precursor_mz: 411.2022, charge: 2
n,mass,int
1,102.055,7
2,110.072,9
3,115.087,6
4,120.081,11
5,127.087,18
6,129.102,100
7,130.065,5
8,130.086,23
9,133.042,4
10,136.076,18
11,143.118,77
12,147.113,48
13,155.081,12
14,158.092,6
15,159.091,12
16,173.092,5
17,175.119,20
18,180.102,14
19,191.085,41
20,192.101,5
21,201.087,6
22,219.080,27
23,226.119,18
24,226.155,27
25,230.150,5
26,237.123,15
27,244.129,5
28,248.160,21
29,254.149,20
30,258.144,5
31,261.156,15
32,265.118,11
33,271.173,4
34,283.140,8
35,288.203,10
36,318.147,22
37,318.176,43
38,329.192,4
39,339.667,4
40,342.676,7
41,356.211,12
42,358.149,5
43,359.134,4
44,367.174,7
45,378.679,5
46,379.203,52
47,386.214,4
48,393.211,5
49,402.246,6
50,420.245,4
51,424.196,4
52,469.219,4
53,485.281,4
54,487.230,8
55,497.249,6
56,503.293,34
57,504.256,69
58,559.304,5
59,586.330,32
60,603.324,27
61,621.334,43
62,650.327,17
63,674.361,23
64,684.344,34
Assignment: M[Oxidation]AVWGNK [very strong]
Molecular formula: C36H56N10O10S | Calculated mass: 820.3902 Da | Share of listed intensity explained: 49% | Bonds covered: 6 of 6 | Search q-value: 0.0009 | Neutral mass: 820.390 Da
Peak identities: 147.113 = y1; 261.156 = y2; 318.176 = y3; 504.256 = y4; 603.324 = y5; 674.361 = y6; 219.080 = b2; 318.147 = b3; 129.102 = y1-H2O; 130.086 = y1-NH3; 244.129 = y2-NH3; 487.230 = y4-NH3; 155.081 = b2-CH4SO; 254.149 = b3-CH4SO; 497.249 = b5-CH4SO; 191.085 = a2; 379.203 = parent-CH4SO++; 358.149 = internal WGN; 159.091 = immonium W

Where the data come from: The origin of the sample is Homo sapiens. The sample: material: right atrium biopsy; clinical group: mitral valve regurgitation; fraction: 7. Peptides were produced with trypsin as the protease. Acquisition: HCD on Q Exactive.